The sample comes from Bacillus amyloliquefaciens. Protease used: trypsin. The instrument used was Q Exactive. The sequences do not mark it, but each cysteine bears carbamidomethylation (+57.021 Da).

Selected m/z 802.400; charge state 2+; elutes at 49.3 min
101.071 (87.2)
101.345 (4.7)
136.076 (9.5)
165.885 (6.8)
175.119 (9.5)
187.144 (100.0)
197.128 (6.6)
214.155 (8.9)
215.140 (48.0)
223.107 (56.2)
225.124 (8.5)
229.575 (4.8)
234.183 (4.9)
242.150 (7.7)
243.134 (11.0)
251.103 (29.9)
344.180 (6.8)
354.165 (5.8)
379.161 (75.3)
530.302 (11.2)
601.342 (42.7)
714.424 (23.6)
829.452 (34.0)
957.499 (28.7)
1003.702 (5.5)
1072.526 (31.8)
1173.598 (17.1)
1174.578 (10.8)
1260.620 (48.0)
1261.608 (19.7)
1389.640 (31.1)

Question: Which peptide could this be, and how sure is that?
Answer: TLESTDQDIANQIR - 0.99

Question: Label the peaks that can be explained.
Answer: 187.144 (a2+), 101.071 (Q immonium), 1260.620 (y11+), 215.140 (b2+), 601.342 (y5+), 829.452 (y7+), 1072.526 (y9+), 1389.640 (y12+), 957.499 (y8+), 714.424 (y6+), 1173.598 (y10+), 530.302 (y4+), 243.134 (int(LE)), 175.119 (y1+), 214.155 (int(QI-CO)), 225.124 (int(LE-H2O)), 242.150 (int(QI)), 344.180 (b3+), 197.128 (b2-H2O+)